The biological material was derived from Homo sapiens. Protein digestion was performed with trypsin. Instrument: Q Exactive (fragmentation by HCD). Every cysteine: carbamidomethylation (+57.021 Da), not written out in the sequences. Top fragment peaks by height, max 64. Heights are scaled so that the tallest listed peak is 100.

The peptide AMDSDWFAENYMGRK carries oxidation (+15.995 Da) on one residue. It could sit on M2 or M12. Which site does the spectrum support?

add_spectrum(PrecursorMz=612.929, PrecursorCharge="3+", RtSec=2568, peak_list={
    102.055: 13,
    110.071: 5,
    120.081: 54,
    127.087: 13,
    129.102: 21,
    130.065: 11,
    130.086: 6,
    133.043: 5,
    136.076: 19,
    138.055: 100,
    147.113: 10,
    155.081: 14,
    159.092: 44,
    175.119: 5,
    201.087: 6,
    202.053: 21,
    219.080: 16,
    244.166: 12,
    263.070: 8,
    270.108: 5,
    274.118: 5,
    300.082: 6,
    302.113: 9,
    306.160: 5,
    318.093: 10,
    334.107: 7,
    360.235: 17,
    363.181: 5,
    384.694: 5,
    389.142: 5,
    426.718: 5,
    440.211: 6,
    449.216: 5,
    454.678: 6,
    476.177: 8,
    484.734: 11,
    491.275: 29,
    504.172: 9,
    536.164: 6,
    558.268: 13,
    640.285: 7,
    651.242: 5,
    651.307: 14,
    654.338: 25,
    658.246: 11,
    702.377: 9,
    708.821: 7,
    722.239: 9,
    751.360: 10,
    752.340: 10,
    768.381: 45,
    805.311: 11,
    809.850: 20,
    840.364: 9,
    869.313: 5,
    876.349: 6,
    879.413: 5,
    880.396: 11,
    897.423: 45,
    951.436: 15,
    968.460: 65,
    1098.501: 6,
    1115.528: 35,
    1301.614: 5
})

So it is M2: AM[Oxidation]DSDWFAENYMGRK. y6 at 768.381, y7 at 897.423 and y8 at 968.460 can be matched with the modification on M2, but not with it on M12.

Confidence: confident, 99%
Annotation:
  102.055 imm(E)
  120.081 imm(F)
  129.102 y1-H2O
  130.086 y1-NH3
  136.076 imm(Y)
  147.113 y1
  155.081 b2-CH4SO
  159.092 imm(W)
  201.087 internal AE
  219.080 b2
  263.070 internal M[Oxidation]D
  270.108 b3-CH4SO
  274.118 internal DW-CO
  300.082 internal DSD-H2O
  302.113 internal DW
  318.093 internal DSD
  334.107 b3
  360.235 y3
  384.694 y6++
  389.142 internal SDW
  440.211 y7-H2O++
  449.216 y7++
  484.734 y8++
  491.275 y4
  504.172 internal DSDW
  536.164 b5
  558.268 y9++
  651.307 y10++
  654.338 y5
  658.246 b6-CH4SO
  708.821 y11++
  722.239 b6
  751.360 y6-NH3
  752.340 y12++
  768.381 y6
  805.311 b7-CH4SO
  809.850 y13++
  869.313 b7
  876.349 b8-CH4SO
  879.413 y7-H2O
  880.396 y7-NH3
  897.423 y7
  951.436 y8-NH3
  968.460 y8
  1098.501 y9-NH3
  1115.528 y9
  1301.614 y10